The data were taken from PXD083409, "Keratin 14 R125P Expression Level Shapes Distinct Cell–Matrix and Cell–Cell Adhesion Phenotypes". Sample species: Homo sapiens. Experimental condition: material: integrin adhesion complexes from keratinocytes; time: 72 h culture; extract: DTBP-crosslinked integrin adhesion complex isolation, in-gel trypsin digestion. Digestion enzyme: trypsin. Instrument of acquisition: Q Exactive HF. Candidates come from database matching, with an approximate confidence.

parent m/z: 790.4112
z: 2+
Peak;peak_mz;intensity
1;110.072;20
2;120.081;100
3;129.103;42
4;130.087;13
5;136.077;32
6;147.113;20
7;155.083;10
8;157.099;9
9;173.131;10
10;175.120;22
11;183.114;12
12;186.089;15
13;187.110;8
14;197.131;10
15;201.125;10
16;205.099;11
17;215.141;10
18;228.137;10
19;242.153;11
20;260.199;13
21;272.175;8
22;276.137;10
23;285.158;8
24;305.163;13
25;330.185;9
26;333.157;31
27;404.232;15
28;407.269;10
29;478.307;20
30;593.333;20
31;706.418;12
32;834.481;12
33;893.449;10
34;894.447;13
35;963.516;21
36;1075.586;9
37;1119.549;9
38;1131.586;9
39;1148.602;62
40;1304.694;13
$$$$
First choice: GAFGVGQEQIDAFLK (confidence 0.99)
Chemical formula: C72H110N18O22
Calculated mass: 1578.8042 Da
Precursor mass error: +2.3 ppm
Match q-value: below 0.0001
Source protein: CCR4-NOT transcription complex subunit 1 (CNOT1, A5YKK6)
Protein's organism: Homo sapiens
Measured neutral mass: 1578.808 Da
Order taken from the database: G1-F3, G6-Q7
Marked peaks: 147.113: y1+; 260.199: y2+; 407.269: y3+; 478.307: y4+; 593.333: y5+; 706.418: y6+; 834.481: y7+; 963.516: y8+; 1148.602: y10+; 1304.694: y12+; 276.137: b3+; 333.157: b4+; 129.103: y1-H2O+; 130.087: y1-NH3+; 1131.586: y10-NH3+; 305.163: a4+; 157.099: internal-GV; 186.089: internal-GQ; 205.099: internal-FG; 242.153: internal-QI; 285.158: internal-VGQ; 120.081: imm F